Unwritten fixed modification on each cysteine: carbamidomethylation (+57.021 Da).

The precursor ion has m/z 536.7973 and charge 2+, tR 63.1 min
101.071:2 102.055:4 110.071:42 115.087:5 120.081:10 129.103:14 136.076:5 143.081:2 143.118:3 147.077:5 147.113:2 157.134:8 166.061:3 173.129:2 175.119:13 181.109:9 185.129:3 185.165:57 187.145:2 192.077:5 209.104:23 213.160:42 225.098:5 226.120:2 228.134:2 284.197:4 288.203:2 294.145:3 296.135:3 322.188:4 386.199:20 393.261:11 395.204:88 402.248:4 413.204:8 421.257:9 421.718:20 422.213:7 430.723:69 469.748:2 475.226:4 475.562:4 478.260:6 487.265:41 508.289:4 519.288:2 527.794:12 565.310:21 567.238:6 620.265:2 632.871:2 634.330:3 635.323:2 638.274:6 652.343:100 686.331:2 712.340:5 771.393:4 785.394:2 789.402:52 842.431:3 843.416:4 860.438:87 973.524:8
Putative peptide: VLAHSYNLR
Assignment confidence: confident
Chemical formula: C48H77N15O13
Calculated monoisotopic mass: 1071.5825 Da
Share of listed intensity explained: 88%
Bonds covered: 8 of 8
Cleavage: one end was not made by the enzyme
Stretches of unproven order: none
Peaks accounted for:
101.071 2 n/a
102.055 4 n/a
110.071 42 immonium H
115.087 5 n/a
120.081 10 n/a
129.103 14 n/a
136.076 5 immonium Y
143.081 2 n/a
143.118 3 n/a
147.077 5 n/a
147.113 2 n/a
157.134 8 internal LA-CO
166.061 3 n/a
173.129 2 n/a
175.119 13 y1
181.109 9 internal AH-CO
185.129 3 internal LA
185.165 57 a2
187.145 2 n/a
192.077 5 n/a
209.104 23 internal AH
213.160 42 b2
225.098 5 internal HS
226.120 2 n/a
228.134 2 internal NL
284.197 4 b3
288.203 2 y2
294.145 3 n/a
296.135 3 internal AHS
322.188 4 internal LAH
386.199 20 y6-H2O^2
393.261 11 a4
395.204 88 y6^2
402.248 4 y3
413.204 8 n/a
421.257 9 b4
421.718 20 y7-H2O^2
422.213 7 y7-NH3^2
430.723 69 y7^2
469.748 2 n/a
475.226 4 n/a
475.562 4 n/a
478.260 6 y8-H2O^2
487.265 41 y8^2
508.289 4 b5
519.288 2 n/a
527.794 12 precursor-H2O^2
565.310 21 y4
567.238 6 n/a
620.265 2 n/a
632.871 2 n/a
634.330 3 y5-H2O
635.323 2 n/a
638.274 6 n/a
652.343 100 y5
686.331 2 n/a
712.340 5 n/a
771.393 4 y6-H2O
785.394 2 b7
789.402 52 y6
842.431 3 y7-H2O
843.416 4 y7-NH3
860.438 87 y7
973.524 8 y8

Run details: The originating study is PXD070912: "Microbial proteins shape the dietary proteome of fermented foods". Digestion was done with trypsin. Spectra were recorded on Orbitrap Exploris 480 using HCD fragmentation.